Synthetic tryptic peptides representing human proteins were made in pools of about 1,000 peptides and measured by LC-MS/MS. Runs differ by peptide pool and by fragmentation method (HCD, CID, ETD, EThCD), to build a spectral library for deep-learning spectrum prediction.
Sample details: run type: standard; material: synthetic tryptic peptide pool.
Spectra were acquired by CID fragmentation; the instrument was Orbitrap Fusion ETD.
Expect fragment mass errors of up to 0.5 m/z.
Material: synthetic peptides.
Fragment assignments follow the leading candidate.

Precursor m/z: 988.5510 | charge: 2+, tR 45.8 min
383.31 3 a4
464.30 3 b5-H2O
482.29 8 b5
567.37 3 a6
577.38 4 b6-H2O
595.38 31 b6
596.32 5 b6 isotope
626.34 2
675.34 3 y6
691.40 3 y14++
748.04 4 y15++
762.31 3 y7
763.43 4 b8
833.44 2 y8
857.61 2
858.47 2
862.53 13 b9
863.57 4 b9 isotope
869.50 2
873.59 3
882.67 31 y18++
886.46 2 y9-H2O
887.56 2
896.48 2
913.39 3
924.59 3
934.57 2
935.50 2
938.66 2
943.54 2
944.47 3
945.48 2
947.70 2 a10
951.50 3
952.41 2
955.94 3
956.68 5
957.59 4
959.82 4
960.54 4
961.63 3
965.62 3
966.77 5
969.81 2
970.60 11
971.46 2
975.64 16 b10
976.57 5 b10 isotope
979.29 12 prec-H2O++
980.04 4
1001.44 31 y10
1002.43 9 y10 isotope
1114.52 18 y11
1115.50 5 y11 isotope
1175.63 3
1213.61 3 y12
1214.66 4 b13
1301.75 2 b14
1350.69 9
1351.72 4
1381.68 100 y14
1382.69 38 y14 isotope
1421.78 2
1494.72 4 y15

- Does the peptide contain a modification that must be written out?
  Reportable modification: yes; carbamidomethylation on C16.

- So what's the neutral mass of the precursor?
  Neutral mass: 1975.087 Da; formula: (m/z − 1.00728) × 2.

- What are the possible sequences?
  1. VLPTAIPAVLPAASPC(cam)SSPK	0.99

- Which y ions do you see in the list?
  y6, y7, y8, y10, y11, y12, y14, y15 and y18.

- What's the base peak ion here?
  Assignment for m/z 1381.68: y14, i.e. the last 14 residues (PAVLPAASPCSSPK), charge 1+.

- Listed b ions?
  b5, b6, b8, b9, b10, b13 and b14.

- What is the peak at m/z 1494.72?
  The signal at m/z 1494.72 is annotated y15: the last 15 residues (IPAVLPAASPCSSPK), charge 1+.